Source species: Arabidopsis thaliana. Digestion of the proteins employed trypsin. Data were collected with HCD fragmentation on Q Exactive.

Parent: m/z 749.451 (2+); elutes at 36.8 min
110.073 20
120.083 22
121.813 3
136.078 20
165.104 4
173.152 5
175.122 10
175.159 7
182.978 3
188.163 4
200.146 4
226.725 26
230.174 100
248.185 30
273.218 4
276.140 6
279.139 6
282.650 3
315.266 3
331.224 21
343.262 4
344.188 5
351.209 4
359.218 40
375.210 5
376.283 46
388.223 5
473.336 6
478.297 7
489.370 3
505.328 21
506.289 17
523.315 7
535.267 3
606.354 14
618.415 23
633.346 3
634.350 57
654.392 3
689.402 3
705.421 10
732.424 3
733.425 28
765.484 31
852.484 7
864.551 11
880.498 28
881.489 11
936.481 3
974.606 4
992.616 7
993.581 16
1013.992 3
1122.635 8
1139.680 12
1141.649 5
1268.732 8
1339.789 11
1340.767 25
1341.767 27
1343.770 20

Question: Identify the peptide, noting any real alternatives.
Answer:
#1 [+229.1629]-EFQVFLEK[+229.1629] (prob. 99%)

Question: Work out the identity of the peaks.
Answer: 120.083 -> F immonium; 230.174 -> whole tag; 276.140 -> int FQ; 331.224 -> a1; 359.218 -> b1; 375.210 -> int FQV; 376.283 -> y1; 478.297 -> a2; 505.328 -> y2; 506.289 -> b2; 606.354 -> a3; 618.415 -> y3; 634.350 -> b3; 705.421 -> a4; 733.425 -> b4; 765.484 -> y4; 864.551 -> y5; 880.498 -> b5; 881.489 -> b5 isotope; 974.606 -> y6-H2O; 992.616 -> y6; 993.581 -> b6; 1122.635 -> b7; 1139.680 -> y7

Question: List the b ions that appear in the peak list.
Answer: b1, b2, b3, b4, b5, b6 and b7.